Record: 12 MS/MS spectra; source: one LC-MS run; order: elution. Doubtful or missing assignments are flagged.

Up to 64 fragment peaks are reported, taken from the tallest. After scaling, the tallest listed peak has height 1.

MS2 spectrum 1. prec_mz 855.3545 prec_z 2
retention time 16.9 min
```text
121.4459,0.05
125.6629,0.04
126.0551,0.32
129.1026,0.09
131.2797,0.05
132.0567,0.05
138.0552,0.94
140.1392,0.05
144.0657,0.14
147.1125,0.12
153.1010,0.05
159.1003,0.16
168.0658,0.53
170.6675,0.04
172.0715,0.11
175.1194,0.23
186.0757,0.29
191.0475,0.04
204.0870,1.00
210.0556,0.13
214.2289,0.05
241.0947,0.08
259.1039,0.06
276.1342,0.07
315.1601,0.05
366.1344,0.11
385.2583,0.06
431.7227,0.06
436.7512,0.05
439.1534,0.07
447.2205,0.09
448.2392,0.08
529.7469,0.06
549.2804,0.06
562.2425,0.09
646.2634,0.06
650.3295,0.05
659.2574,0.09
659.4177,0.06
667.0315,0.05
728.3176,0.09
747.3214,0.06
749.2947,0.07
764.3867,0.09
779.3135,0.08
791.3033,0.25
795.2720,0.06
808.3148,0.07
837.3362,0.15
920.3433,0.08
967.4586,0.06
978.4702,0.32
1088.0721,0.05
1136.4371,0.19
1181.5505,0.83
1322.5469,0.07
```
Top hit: NGSQSVSENEDDNADK with an M+1 precursor
P(correct): 90%
Protein match: Uncharacterized protein (CELE_R07E5.7, Q21821)
Peak assignments: 147.1125: y1, 447.2205: y4, 562.2425: y5, 1136.4371: y10, 1322.5469: y12, 172.0715: b2, 259.1039: b3, 129.1026: y1-H2O, 659.2574: y6-H2O, 241.0947: b3-H2O

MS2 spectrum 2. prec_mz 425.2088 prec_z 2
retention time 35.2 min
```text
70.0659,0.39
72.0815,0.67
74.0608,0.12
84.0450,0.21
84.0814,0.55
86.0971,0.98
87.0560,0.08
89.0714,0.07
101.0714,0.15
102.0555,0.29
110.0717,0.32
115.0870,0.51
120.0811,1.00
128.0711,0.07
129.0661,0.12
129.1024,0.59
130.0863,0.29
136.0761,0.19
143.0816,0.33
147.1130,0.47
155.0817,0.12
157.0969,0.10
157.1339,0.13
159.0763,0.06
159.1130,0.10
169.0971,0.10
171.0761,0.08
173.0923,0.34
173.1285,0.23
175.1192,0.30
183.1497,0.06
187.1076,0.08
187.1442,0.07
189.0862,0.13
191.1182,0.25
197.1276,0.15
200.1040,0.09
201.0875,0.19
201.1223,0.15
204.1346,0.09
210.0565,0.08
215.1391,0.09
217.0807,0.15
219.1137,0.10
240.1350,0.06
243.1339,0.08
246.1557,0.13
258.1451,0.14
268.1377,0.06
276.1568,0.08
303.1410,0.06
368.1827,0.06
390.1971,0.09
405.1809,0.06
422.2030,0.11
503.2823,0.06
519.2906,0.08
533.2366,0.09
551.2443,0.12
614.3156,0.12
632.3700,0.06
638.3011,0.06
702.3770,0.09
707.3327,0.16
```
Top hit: AAGVEW[Dioxidation]GK
P(correct): 90%
Protein match: HMG box domain-containing protein (hmg-1.1, G5EFV4)
Peak assignments: 147.1130: y1, 204.1346: y2, 422.2030: y3, 551.2443: y4, 707.3327: y6, 143.0816: b2, 200.1040: b3, 129.1024: y1-H2O, 130.0863: y1-NH3, 187.1076: y2-NH3, 405.1809: y3-NH3, 533.2366: y4-H2O, 115.0870: a2, 72.0815: V immonium, 84.0450: E-H2O immonium, 84.0814: K-NH3 immonium, 102.0555: E immonium

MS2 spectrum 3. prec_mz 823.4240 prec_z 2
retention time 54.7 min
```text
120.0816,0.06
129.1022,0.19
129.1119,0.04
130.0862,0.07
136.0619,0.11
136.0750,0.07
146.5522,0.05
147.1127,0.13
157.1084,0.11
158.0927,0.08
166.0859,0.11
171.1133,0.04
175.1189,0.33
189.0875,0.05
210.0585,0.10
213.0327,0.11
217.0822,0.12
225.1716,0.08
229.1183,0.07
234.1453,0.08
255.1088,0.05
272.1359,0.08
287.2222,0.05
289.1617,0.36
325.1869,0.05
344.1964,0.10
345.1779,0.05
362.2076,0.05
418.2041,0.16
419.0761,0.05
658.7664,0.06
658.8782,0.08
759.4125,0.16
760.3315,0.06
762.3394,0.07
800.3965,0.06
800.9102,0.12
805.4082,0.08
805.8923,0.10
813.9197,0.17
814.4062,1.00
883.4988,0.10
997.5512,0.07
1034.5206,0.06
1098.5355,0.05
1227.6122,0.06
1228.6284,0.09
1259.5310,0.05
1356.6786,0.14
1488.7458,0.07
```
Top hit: RLNSIGLENTEENR with an M+1 precursor
P(correct): 90%
Protein match: Fructose-bisphosphate aldolase 1 (aldo-1, P54216)
Peak assignments: 175.1189: y1, 289.1617: y2, 418.2041: y3, 762.3394: y6, 1488.7458: y13, 883.4988: b8, 997.5512: b9, 1356.6786: b12, 157.1084: y1-H2O, 158.0927: y1-NH3, 272.1359: y2-NH3, 129.1119: a1, 813.9197: p-H2O++, 814.4062: p-NH3++, 171.1133: internal-IG

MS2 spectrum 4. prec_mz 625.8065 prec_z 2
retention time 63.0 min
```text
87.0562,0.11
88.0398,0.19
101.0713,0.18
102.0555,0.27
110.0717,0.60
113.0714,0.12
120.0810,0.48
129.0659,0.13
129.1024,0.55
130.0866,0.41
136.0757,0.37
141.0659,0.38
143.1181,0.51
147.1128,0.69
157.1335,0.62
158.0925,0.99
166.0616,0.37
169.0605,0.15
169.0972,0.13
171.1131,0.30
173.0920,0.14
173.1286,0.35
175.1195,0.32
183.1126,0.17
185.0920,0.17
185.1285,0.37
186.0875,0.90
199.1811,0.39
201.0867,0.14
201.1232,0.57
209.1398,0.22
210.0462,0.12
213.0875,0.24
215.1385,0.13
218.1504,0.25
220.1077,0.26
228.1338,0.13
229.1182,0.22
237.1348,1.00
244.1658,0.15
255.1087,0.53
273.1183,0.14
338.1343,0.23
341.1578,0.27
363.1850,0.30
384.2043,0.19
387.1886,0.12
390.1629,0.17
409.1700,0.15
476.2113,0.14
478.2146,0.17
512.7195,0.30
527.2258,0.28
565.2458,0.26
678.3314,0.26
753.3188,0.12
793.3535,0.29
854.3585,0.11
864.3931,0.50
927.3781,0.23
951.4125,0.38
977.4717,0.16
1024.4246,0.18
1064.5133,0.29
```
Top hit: NASLADLSDSEK with an M+1 precursor
P(correct): 90%
Protein match: DUF3402 domain-containing protein (farl-11, A0A1D3PCL0)
Peak assignments: 147.1128: y1, 363.1850: y3, 478.2146: y4, 565.2458: y5, 678.3314: y6, 793.3535: y7, 864.3931: y8, 977.4717: y9, 1064.5133: y10, 186.0875: b2, 273.1183: b3, 129.1024: y1-H2O, 130.0866: y1-NH3, 169.0605: b2-NH3, 255.1087: b3-H2O, 87.0562: a1, 158.0925: a2, 387.1886: internal-SLAD, 88.0398: D immonium, 102.0555: E immonium

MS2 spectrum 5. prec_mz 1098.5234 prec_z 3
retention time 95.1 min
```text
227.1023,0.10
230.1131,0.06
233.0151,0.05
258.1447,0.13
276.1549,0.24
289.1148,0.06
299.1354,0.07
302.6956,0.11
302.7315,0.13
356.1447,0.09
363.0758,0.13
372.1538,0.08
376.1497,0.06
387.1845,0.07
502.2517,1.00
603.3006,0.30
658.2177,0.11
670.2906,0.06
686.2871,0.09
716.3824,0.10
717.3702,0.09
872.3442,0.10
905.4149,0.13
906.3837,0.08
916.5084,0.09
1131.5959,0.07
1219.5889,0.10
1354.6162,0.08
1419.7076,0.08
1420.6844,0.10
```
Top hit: AIQNEM[Oxidation]VGHMNLNTSSQSNSSQSLLTPEEK with an M+3 precursor
P(correct): 45%
Other possibilities: AIQNEMVGHM[Oxidation]NLNTSSQSNSSQSLLTPEEK with an M+3 precursor - 40%; anything else - 15%
The doubt is over which residue is modified.
Protein match: RRM domain-containing protein (pabp-2, Q93233)
Peak assignments (first sequence): 276.1549: y2, 502.2517: y4, 603.3006: y5, 716.3824: y6, 916.5084: y8, 1131.5959: y10, 1419.7076: y13, 1354.6162: b12, 258.1447: y2-H2O, 387.1845: y3-H2O, 686.2871: b6-NH3, 227.1023: internal-PE, 289.1148: internal-SNS, 356.1447: internal-PEE, 372.1538: internal-QNE, 376.1497: internal-SNSS

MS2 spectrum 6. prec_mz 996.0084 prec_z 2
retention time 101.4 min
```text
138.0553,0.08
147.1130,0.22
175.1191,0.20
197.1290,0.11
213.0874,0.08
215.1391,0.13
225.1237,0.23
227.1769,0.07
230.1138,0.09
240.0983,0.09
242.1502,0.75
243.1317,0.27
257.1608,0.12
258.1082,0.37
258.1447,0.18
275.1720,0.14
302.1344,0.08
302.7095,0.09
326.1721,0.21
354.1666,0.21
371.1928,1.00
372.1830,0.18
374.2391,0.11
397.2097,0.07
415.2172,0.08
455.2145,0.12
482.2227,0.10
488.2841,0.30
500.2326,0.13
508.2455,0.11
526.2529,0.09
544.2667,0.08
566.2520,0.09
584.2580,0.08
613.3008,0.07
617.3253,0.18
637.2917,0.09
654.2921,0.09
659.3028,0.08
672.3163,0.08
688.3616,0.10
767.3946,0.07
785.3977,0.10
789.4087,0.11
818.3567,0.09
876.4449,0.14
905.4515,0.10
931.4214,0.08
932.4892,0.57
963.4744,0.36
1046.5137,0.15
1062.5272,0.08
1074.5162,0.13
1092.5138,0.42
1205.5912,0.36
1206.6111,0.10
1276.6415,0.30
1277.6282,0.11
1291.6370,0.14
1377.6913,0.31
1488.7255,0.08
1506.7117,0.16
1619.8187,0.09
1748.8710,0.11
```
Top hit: IQELETAIESSTAENVQK with an M+1 precursor
P(correct): 99%
Protein match: HoloCentric chromosome binding Protein (hcp-1, O76447)
Peak assignments: 147.1130: y1, 275.1720: y2, 374.2391: y3, 488.2841: y4, 617.3253: y5, 688.3616: y6, 789.4087: y7, 876.4449: y8, 963.4744: y9, 1092.5138: y10, 1205.5912: y11, 1276.6415: y12, 1377.6913: y13, 1506.7117: y14, 1619.8187: y15, 1748.8710: y16, 242.1502: b2, 371.1928: b3, 785.3977: b7, 257.1608: y2-H2O, 258.1447: y2-NH3, 1074.5162: y10-H2O, 1488.7255: y14-H2O, 225.1237: b2-NH3, 354.1666: b3-NH3, 767.3946: b7-H2O, 230.1138: internal-QE-CO, 240.0983: internal-QE-H2O, 258.1082: internal-QE, 302.1344: internal-ETA, 415.2172: internal-LETA, 500.2326: internal-QELE

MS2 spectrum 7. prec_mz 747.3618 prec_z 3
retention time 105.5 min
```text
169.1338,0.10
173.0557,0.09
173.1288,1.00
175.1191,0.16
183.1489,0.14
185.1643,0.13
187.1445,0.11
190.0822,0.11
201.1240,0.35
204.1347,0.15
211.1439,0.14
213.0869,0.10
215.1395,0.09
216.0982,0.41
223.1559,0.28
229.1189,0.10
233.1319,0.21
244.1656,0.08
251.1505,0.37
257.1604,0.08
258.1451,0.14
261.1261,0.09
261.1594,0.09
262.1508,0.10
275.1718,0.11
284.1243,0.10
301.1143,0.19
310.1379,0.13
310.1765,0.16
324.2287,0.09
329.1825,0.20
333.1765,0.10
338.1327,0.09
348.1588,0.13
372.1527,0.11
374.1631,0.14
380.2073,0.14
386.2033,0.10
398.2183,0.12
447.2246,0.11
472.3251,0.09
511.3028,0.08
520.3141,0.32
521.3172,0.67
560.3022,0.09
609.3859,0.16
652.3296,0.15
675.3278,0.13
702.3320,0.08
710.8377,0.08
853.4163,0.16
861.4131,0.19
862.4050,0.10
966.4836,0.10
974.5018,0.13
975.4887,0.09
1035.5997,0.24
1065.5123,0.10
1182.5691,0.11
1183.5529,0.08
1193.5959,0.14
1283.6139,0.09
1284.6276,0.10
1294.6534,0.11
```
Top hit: SIM[Oxidation]IDEIHTGTADSVTFEQK with an M+2 precursor
P(correct): 90%
Protein match: Nuclear RNAi defective-3 protein (nrde-3, Q21691)
Peak assignments: 275.1718: y2, 652.3296: y5, 1182.5691: y11, 1283.6139: y12, 710.8377: y13++, 201.1240: b2, 348.1588: b3, 257.1604: y2-H2O, 258.1451: y2-NH3, 386.2033: y3-H2O, 702.3320: y13-NH3++, 173.1288: a2, 1284.6276: y12 isotope

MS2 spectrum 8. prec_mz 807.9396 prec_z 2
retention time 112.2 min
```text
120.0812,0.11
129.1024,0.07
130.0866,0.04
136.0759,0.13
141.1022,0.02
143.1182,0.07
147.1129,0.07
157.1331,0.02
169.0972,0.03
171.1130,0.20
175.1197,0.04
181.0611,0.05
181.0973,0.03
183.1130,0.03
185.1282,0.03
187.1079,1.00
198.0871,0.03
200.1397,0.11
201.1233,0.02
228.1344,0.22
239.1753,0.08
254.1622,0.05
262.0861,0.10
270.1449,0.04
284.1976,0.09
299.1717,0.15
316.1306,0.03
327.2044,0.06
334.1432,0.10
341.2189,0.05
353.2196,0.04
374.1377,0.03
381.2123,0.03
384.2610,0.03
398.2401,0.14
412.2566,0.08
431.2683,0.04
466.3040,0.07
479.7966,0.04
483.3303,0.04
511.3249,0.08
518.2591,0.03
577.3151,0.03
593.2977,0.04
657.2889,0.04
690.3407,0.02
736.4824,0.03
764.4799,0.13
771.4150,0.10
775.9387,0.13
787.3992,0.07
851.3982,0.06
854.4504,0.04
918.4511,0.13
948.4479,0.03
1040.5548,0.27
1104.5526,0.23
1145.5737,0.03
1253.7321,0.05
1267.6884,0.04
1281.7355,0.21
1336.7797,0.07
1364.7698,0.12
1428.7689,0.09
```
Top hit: VALNLPRPPPPEM[Oxidation]PA
P(correct): 99%
Peak assignments: 187.1079: y2, 334.1432: y3, 657.2889: y6, 851.3982: y8, 1104.5526: y10, 171.1130: b2, 284.1976: b3, 398.2401: b4, 511.3249: b5, 764.4799: b7, 431.2683: b8++, 479.7966: b9++, 1281.7355: b12, 1428.7689: b13, 169.0972: y2-H2O, 270.1449: y3-CH4SO, 316.1306: y3-H2O, 593.2977: y6-CH4SO, 787.3992: y8-CH4SO, 1040.5548: y10-CH4SO, 1267.6884: y12-CH4SO, 381.2123: b4-NH3, 1364.7698: b13-CH4SO, 143.1182: a2, 483.3303: a5, 736.4824: a7, 1253.7321: a12, 775.9387: p-CH4SO++, 157.1331: internal-AL-CO, 185.1282: internal-AL, 200.1397: internal-LN-CO, 228.1344: internal-LN, 254.1622: internal-PR, 299.1717: internal-ALN, 341.2189: internal-LNL, 374.1377: internal-PEM[Oxidation], 412.2566: internal-ALNL, 518.2591: internal-PPPPE

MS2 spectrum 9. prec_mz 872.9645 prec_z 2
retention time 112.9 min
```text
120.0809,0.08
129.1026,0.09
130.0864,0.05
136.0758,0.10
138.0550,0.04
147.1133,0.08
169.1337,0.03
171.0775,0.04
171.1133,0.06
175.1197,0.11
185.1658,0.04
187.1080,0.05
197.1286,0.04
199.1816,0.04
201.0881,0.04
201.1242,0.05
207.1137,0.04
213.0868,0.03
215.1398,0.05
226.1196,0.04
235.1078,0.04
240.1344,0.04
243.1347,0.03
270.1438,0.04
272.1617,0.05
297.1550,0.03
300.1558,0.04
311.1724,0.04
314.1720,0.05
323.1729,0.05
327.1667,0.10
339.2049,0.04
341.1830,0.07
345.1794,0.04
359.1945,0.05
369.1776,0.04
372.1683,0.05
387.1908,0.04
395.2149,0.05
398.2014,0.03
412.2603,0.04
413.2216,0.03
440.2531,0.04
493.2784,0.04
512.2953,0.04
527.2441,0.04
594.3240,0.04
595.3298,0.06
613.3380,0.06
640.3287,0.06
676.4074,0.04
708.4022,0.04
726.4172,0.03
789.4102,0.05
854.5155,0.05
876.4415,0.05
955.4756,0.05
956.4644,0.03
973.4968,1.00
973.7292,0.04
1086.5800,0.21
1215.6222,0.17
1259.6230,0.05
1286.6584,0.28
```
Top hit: IGTSVAELPSPSTELSR with an M+1 precursor
P(correct): 99%
Protein match: Tyrosine-protein phosphatase vhp-1 (vhp-1, Q10038)
Peak assignments: 175.1197: y1, 789.4102: y7, 876.4415: y8, 973.4968: y9, 1086.5800: y10, 1215.6222: y11, 1286.6584: y12, 171.1133: b2, 272.1617: b3, 359.1945: b4, 955.4756: y9-H2O, 956.4644: y9-NH3, 341.1830: b4-H2O, 440.2531: b5-H2O, 640.3287: b7-H2O, 187.1080: internal-SV, 201.0881: internal-AE, 201.1242: internal-LS, 215.1398: internal-EL-CO, 243.1347: internal-EL, 300.1558: internal-VAE, 314.1720: internal-AEL, 345.1794: internal-GTSV, 369.1776: internal-PSPS, 387.1908: internal-SVAE

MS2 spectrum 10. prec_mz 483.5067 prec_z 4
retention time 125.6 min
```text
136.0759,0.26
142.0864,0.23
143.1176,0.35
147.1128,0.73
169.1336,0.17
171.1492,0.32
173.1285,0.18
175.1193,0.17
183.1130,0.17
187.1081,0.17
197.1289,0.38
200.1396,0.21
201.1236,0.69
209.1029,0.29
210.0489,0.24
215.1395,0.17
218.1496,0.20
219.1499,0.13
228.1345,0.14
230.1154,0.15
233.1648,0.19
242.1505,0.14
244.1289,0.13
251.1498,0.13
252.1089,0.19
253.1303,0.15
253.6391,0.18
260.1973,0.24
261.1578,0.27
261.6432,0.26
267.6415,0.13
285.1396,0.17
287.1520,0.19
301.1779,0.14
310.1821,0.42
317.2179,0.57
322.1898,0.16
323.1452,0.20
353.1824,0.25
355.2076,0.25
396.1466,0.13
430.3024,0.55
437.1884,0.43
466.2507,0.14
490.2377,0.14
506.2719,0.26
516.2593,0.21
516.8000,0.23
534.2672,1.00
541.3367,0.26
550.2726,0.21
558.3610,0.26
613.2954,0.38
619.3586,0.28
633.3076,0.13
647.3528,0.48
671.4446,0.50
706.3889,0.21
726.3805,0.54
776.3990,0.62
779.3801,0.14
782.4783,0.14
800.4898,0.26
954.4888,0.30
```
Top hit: ANHNITQVVDILEEHAK
P(correct): 99%
Protein match: RNA helicase (ddx-17, Q9XUW5)
Peak assignments: 147.1128: y1, 218.1496: y2, 355.2076: y3, 613.2954: y5, 726.3805: y6, 954.4888: y8, 323.1452: b3, 437.1884: b4, 550.2726: b5, 779.3801: b7, 200.1396: y2-H2O, 201.1236: y2-NH3, 633.3076: b6-H2O

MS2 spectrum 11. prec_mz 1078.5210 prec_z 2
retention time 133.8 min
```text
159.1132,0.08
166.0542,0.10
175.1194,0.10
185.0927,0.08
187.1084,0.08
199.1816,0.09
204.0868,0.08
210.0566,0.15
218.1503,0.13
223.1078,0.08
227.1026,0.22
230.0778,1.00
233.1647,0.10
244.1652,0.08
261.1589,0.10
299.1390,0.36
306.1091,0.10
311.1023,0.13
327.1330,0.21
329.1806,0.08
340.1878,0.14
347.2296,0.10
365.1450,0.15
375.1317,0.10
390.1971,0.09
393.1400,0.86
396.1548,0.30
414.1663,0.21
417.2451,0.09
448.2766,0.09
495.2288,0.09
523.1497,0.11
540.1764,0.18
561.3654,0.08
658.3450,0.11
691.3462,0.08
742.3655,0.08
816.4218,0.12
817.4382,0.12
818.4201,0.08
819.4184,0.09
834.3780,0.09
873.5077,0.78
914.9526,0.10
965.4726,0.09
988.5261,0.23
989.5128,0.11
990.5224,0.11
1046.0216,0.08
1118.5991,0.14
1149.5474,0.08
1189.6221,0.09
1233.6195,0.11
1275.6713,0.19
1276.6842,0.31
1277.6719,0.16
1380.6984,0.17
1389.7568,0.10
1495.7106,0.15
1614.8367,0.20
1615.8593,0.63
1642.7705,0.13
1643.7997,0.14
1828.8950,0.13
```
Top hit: YYSVFDFDQNRVGFAQAK with an M+1 precursor
P(correct): 99%
Protein match: Aspartic protease 4 (asp-4, Q21966)
Peak assignments: 218.1503: y2, 417.2451: y4, 1118.5991: y10, 1233.6195: y11, 1380.6984: y12, 1495.7106: y13, 1642.7705: y14, 1828.8950: y16, 914.9526: y16++, 327.1330: b2, 414.1663: b3, 329.1806: y3-NH3, 396.1548: b3-H2O, 495.2288: b4-H2O, 299.1390: a2

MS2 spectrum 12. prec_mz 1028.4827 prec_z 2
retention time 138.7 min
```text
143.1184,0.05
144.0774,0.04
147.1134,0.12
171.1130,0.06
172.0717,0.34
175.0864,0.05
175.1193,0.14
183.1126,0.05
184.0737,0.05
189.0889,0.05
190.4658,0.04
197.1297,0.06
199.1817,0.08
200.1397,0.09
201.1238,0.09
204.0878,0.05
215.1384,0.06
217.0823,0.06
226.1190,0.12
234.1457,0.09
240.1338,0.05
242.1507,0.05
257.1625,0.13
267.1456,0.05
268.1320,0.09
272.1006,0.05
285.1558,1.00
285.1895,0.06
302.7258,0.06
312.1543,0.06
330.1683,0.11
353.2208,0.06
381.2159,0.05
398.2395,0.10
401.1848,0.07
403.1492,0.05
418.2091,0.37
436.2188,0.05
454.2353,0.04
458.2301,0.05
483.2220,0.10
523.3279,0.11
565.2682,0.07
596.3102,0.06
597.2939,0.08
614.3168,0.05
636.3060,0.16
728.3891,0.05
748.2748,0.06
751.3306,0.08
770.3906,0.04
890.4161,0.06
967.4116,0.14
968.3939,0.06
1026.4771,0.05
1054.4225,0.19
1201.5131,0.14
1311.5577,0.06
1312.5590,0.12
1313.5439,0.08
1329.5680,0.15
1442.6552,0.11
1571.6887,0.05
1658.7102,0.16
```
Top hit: NGLISEIQFSSEDAEW[Oxidation]SK
P(correct): 90%
Protein match: Vitellogenin-5 (vit-5, P06125)
Peak assignments: 147.1134: y1, 234.1457: y2, 436.2188: y3, 565.2682: y4, 636.3060: y5, 751.3306: y6, 967.4116: y8, 1054.4225: y9, 1201.5131: y10, 1329.5680: y11, 1442.6552: y12, 1571.6887: y13, 1658.7102: y14, 172.0717: b2, 285.1558: b3, 398.2395: b4, 614.3168: b6, 418.2091: y3-H2O, 1311.5577: y11-H2O, 1312.5590: y11-NH3, 267.1456: b3-H2O, 268.1320: b3-NH3, 381.2159: b4-NH3, 596.3102: b6-H2O, 597.2939: b6-NH3, 144.0774: a2, 257.1625: a3, 143.1184: internal-GL-CO, 171.1130: internal-GL, 183.1126: internal-IS-H2O, 189.0889: internal-SE-CO, 201.1238: internal-IS, 217.0823: internal-SE, 242.1507: internal-IQ, 312.1543: internal-ISE-H2O, 330.1683: internal-ISE, 403.1492: internal-SEDA

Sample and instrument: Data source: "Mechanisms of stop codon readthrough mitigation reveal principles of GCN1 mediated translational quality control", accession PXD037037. The study's record names Caenorhabditis elegans and Homo sapiens. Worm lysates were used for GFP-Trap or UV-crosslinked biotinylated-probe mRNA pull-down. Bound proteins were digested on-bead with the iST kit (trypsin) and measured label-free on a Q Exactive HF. Proteins were subjected to digestion with trypsin. Fragmentation was carried out by HCD, with Q Exactive HF as the instrument.